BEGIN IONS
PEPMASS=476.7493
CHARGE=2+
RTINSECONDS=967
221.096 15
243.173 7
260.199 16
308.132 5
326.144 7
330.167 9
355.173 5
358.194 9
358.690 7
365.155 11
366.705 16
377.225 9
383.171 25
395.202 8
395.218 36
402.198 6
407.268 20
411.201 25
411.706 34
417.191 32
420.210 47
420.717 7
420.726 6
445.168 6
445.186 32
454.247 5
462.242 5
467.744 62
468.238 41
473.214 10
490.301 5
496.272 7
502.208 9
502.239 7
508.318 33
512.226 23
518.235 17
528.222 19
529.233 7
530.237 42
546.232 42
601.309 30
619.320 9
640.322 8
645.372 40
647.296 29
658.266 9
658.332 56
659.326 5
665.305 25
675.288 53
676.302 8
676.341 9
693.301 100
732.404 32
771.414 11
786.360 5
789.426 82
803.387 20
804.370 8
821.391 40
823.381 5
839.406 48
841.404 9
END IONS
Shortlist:
1) YGSHTFKL [99%]
Calculated mass: 951.4814 Da; Precursor error: +2.8 ppm; Precursor neutral mass: 951.484 Da; Order not shown by the fragments: none
Matched peaks: {"260.199": "y2", "407.268": "y3", "508.318": "y4", "645.372": "y5", "732.404": "y6", "366.705": "y6 2+", "789.426": "y7", "395.218": "y7 2+", "221.096": "b2", "445.186": "b4", "546.232": "b5", "693.301": "b6", "821.391": "b7", "411.201": "b7 2+", "243.173": "y2-NH3", "490.301": "y4-H2O", "358.194": "y6-NH3 2+", "771.414": "y7-H2O", "528.222": "b5-H2O", "675.288": "b6-H2O", "803.387": "b7-H2O", "804.370": "b7-NH3", "402.198": "b7-H2O 2+", "417.191": "a4", "518.235": "a5", "665.305": "a6", "467.744": "prec-H2O 2+", "468.238": "prec-NH3 2+", "326.144": "int. SHT", "383.171": "int. GSHT", "473.214": "int. SHTF"}

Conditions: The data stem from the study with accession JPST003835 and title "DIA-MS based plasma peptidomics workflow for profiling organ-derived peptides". Organism(s): Mus musculus. Experimental condition: material: liver; extract: endogenous peptide extract. A protease was not used on the sample before the peptides were measured. Data were collected on timsTOF HT.